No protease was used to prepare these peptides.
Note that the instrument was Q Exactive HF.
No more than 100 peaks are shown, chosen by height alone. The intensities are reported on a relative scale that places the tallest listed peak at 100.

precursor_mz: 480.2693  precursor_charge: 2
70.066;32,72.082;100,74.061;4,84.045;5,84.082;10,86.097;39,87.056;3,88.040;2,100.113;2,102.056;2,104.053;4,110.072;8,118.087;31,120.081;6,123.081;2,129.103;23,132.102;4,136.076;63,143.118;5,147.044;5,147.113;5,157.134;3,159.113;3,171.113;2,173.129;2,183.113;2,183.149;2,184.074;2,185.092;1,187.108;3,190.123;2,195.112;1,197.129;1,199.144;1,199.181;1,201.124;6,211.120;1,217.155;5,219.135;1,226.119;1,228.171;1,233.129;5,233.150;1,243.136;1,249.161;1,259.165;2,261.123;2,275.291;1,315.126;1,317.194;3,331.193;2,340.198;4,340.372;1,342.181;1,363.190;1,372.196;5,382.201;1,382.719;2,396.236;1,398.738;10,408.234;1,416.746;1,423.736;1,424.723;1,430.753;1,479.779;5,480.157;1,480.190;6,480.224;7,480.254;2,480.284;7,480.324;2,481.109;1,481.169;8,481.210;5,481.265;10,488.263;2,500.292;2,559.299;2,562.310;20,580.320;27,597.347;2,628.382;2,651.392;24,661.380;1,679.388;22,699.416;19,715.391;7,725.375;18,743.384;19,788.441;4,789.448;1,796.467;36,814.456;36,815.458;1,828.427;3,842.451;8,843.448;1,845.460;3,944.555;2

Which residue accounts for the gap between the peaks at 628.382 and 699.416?
The residue matching the gap of 71.034 is alanine (A), residue mass 71.037.

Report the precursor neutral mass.
Evaluating 2 × (m/z − 1.00728) gives 958.524 Da.

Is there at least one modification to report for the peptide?
No.

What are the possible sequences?
YPARAPSVV
Conf.: very high

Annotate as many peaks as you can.
70.066 = immonium P, 72.082 = immonium V, 118.087 = y1, 136.076 = immonium Y, 159.113 = SV-CO internal, 185.092 = PS internal, 187.108 = SV internal, 199.144 = y2-H2O, 217.155 = y2, 233.129 = a2, 261.123 = b2, 363.190 = b7-H2O(2+), 372.196 = b7(2+), 396.236 = PARA internal, 398.738 = y8(2+), 488.263 = b4, 559.299 = b5, 580.320 = PARAPS internal, 628.382 = y6, 699.416 = y7, 715.391 = a7, 725.375 = b7-H2O, 743.384 = b7, 796.467 = y8, 814.456 = a8, 815.458 = a8+i, 842.451 = b8, 843.448 = b8+i

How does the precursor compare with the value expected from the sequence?
m/z (calc) = 480.2691; error = +0.4 ppm.